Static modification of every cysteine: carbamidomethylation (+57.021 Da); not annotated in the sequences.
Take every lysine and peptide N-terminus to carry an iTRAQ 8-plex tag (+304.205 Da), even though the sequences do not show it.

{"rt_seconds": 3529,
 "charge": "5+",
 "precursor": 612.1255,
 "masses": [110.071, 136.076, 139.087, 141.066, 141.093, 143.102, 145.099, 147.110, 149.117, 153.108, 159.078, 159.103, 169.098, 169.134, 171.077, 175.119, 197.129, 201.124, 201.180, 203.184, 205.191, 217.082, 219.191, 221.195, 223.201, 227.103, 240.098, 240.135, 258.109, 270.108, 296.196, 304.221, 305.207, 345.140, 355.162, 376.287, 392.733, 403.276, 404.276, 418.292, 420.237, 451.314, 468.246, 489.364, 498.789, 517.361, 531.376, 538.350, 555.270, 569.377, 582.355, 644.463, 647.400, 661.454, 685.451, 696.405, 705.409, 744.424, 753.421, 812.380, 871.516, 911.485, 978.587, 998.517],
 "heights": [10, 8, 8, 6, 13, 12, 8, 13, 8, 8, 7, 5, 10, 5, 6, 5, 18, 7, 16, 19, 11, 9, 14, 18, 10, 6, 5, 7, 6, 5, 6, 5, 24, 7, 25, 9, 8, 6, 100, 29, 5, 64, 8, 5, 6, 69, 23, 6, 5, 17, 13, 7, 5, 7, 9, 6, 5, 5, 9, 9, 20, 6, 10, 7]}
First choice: VIPAADLSEQISTAGTEASGTGNMK
Confidence: 0.90
Chemical formula: C115[13C]14H218N34[15N]2O46S
Precursor error: -1.5 ppm
Intensity explained: 44%
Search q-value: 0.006
Observed mass: 3055.591 Da
Residues whose order the peaks leave open: P3-A4, A5-D6, L7-A18, G20-T21
Fragment annotation:
mz,ion
451.314,y1
582.355,y2
696.405,y3
753.421,y4
911.485,y6
998.517,y7
404.276,b1
517.361,b2
685.451,b4
871.516,b6
376.287,a1
489.364,a2
240.135,int. PAA
258.109,int. AAD
345.140,int. SEQ
355.162,int. PAAD
555.270,int. PAADLS

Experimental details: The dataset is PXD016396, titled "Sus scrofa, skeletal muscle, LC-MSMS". The sample material stems from Sus scrofa domesticus. Sample details: run type: fraction series; strain: Duroc x Landrace x Large White crossbred; material: longissimus dorsi skeletal muscle; multiplexed diets: control (1.31% lysine), lysine deficiency (0.83% lysine), lysine rescue, pooled reference; fraction: 14. Digestion enzyme: trypsin. For these measurements the instrument was Orbitrap Fusion and fragmentation was done by HCD.